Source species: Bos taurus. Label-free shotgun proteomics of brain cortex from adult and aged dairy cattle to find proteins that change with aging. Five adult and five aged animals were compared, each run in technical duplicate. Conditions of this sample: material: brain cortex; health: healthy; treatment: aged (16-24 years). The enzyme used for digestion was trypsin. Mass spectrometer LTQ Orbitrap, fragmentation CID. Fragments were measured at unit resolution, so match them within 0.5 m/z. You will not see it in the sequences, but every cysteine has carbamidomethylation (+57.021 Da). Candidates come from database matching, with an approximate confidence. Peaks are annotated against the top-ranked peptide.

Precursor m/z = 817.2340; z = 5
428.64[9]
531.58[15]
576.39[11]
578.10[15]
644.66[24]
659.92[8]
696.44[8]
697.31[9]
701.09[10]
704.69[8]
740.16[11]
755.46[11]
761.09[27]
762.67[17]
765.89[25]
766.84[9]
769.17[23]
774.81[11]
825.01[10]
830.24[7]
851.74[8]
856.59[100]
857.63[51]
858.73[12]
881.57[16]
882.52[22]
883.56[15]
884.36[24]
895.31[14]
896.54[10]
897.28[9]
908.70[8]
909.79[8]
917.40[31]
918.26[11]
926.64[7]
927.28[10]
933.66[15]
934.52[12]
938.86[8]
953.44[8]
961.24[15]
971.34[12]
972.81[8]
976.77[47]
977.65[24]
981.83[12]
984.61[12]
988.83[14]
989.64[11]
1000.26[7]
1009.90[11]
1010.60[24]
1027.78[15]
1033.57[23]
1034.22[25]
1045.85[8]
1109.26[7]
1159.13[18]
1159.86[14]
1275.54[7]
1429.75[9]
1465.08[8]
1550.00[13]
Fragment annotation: 531.58 [y5]; 644.66 [y6 +L]; 856.59 [y8 +PD]; 984.61 [y9 +K]; 578.10 [y11^2 +VA]; 701.09 [y13^2 +MD]; 696.44 [b11^2]; 761.09 [b12^2 +E]; 825.01 [b13^2 +Q]; 881.57 [b14^2 +L]; 917.40 [b15^2 +A]; 697.31 [b17^3 +QQ]; 1109.26 [b18^2 +Q]; 740.16 [b18^3]; 851.74 [b21^3 +VHV]; 976.77 [b24^3 +EMD]; 1009.90 [b25^3 +V]; 1033.57 [b26^3 +A]; 857.63 [y8 M+1]
Assignment: KIHEEEVRELQEQLAQQQVHVEMDVAKPDLTAALR via the M+1 peak
Confidence in the match: 40%
Other possibilities: KIHEEEVRELQEQLAQ(+0.98)QQVHVEMDVAKPDLTAALR, 20%; KIHEEEVRELQEQLAQQ(+0.98)QVHVEMDVAKPDLTAALR, 10%; KIHEEEVRELQEQ(+0.98)LAQQQVHVEMDVAKPDLTAALR, 10%
Precursor neutral mass: 4081.134 Da (M+1 peak)